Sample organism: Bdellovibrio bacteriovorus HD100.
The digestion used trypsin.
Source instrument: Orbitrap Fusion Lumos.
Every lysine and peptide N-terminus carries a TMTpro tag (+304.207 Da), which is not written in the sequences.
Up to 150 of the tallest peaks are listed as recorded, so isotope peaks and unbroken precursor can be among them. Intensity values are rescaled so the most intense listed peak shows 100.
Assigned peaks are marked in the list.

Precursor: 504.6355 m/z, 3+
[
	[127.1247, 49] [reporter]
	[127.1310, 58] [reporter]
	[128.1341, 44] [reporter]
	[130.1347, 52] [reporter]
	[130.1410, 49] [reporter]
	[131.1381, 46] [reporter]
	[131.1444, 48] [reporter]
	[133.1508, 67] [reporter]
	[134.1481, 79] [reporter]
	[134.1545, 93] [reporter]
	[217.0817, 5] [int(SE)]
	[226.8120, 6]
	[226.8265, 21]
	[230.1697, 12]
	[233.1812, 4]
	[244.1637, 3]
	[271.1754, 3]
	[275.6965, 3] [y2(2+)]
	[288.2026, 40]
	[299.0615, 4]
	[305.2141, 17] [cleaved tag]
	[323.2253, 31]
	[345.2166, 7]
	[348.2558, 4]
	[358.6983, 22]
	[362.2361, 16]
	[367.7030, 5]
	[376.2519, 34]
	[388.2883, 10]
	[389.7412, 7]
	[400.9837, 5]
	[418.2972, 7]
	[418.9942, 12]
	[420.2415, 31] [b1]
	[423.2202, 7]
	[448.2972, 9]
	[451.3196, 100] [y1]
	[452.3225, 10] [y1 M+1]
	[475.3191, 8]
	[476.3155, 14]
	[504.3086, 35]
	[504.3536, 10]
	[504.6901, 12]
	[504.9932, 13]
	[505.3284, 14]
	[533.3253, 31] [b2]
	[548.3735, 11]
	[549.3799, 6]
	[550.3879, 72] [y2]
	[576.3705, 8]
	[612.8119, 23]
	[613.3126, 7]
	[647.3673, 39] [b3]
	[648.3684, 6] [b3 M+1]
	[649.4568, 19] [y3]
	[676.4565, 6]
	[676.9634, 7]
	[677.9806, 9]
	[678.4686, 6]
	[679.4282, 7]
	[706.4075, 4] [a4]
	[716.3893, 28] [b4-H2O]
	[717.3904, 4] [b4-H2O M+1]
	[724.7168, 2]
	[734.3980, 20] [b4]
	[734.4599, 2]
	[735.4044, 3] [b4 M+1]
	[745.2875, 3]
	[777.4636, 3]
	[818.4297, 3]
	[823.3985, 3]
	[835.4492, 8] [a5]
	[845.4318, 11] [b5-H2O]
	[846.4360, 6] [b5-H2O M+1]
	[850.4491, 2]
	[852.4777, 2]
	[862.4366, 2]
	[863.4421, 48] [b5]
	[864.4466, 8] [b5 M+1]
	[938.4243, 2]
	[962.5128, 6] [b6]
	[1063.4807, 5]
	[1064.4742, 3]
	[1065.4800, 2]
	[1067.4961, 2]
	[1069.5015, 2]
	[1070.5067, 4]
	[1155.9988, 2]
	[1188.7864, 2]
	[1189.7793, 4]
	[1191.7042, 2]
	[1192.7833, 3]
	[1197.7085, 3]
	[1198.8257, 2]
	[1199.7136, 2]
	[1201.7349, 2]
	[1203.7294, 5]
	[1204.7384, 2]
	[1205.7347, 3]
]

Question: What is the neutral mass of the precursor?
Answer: The m/z less the proton mass (1.00728), all multiplied by 3, is 1510.885 Da.

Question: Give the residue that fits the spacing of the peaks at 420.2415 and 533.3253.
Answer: The distance between the peaks is 113.0838, which fits the residue mass of leucine or isoleucine (L/I), 113.0841.

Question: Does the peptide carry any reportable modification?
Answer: Nope.

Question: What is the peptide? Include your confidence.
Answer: DLNSEVVK
Estimated confidence: confident